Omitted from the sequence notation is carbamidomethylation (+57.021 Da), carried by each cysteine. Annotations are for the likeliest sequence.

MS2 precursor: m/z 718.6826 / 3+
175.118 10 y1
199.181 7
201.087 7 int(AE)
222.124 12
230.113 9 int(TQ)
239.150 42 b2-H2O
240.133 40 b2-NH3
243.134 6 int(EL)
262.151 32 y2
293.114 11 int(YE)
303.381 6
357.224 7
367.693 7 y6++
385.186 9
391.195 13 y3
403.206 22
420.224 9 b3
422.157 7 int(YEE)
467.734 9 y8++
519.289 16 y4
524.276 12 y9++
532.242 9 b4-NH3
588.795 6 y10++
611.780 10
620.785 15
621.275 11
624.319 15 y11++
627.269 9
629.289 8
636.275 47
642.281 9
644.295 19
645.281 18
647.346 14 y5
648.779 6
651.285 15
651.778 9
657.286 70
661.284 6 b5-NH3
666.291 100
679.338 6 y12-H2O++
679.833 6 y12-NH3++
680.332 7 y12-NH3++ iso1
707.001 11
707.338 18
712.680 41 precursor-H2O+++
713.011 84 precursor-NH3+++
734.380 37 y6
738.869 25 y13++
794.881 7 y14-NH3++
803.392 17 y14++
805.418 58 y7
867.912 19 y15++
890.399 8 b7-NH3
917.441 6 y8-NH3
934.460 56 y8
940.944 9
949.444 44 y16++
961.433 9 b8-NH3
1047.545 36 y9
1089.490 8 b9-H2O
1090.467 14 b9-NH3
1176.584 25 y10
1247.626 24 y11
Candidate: QKYEETQAELEASQKESR
Est. probability: 0.99
Elemental formula: C89H144N26O36; Theoretical neutral mass: 2153.0237 Da; Mass error: +1.1 ppm; Intensity explained: 65%; Measured neutral mass: 2153.026 Da; Stretches of unproven order: Q1-K2, T6-Q7

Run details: The sample was prepared from Homo sapiens. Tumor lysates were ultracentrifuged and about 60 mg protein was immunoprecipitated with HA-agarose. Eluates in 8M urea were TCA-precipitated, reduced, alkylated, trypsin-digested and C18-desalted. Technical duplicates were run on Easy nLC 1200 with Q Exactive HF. Recorded for this sample: material: cell-derived xenograft tumor; extract: HA-agarose immunoprecipitate, tryptic digest. Proteins were digested with trypsin. Instrument: Q Exactive HF, HCD.